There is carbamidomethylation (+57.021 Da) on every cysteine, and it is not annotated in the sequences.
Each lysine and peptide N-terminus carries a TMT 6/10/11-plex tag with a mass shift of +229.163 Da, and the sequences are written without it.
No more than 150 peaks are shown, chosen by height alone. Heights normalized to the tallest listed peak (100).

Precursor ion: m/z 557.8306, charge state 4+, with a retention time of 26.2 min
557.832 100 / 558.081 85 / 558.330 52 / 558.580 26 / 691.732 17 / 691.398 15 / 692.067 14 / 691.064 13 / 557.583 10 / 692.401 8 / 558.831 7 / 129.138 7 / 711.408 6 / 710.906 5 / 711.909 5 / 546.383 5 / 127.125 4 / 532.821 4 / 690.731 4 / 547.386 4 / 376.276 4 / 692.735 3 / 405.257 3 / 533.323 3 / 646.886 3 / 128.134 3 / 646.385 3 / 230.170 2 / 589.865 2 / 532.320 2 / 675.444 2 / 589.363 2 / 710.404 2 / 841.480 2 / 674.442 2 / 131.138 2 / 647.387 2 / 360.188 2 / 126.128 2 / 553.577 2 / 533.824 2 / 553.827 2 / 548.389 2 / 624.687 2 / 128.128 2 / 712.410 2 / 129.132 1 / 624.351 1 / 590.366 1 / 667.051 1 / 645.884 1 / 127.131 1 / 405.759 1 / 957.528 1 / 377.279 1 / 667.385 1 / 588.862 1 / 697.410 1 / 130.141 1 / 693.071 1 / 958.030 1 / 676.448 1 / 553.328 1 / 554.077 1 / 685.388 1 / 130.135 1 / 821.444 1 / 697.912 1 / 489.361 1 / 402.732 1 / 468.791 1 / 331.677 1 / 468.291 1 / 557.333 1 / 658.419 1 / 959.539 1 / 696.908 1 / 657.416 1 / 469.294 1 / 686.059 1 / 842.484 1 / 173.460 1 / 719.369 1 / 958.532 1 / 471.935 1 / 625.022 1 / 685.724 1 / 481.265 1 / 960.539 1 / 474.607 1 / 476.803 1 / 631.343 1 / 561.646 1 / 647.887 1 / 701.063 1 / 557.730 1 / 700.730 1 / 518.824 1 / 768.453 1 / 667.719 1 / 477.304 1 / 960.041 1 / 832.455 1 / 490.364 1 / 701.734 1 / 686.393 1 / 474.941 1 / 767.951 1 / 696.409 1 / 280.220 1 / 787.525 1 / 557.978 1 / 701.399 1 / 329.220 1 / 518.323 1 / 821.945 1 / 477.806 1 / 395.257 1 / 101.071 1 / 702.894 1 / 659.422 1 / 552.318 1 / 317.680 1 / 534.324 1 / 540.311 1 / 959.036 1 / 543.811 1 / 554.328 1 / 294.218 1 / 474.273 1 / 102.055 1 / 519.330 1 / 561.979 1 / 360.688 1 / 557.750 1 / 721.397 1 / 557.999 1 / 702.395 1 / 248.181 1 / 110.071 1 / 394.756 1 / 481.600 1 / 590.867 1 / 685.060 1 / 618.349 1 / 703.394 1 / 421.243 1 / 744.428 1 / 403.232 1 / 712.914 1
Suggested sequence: KGGSFQLNELQGLK, carrying a sodium ion in place of a proton (+21.982 Da) at an undetermined site (strong)
Protein: Lactotransferrin (LTF, P02788); Position in protein: 119-132; Protein's organism: Homo sapiens
Labelled peaks: immonium Q at 101.071; reporter ion at 126.128; reporter ion at 127.125; reporter ion at 127.131; reporter ion at 128.128; reporter ion at 128.134; reporter ion at 129.132; reporter ion at 129.138; reporter ion at 130.135; reporter ion at 130.141; reporter ion at 131.138; intact tag at 230.170; b1^2+ at 294.218; y1 at 376.276; y1 isotope at 377.279; b4^2+ at 394.756; b5^2+ at 468.291; b5^2+ isotope at 468.791; b5^2+ 2nd isotope at 469.294; y2 at 489.361; y2 isotope at 490.364; b6^2+ at 532.320; y3 at 546.383; precursor-H2O^4+ at 553.328; precursor-NH3^4+ at 553.577; precursor-NH3^4+ isotope at 553.827; precursor-NH3^4+ 2nd isotope at 554.077; precursor-NH3^4+ 3rd isotope at 554.328; precursor^4+ at 557.832; precursor^4+ isotope at 558.081; precursor^4+ 2nd isotope at 558.330; precursor^4+ 3rd isotope at 558.580; b7^2+ at 588.862; b8^2+ at 645.884; y4-NH3 at 657.416; y4 at 674.442; b9^2+ at 721.397; y5 at 787.525; y13^2+ at 821.444; y13^2+ isotope at 821.945

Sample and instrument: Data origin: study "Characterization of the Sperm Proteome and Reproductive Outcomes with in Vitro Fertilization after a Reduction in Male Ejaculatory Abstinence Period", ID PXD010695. Material from Homo sapiens was analysed. Experimental condition: material: sperm from semen; clinical group: normal. Proteins were proteolysed with trypsin. Acquired on Orbitrap Fusion with HCD.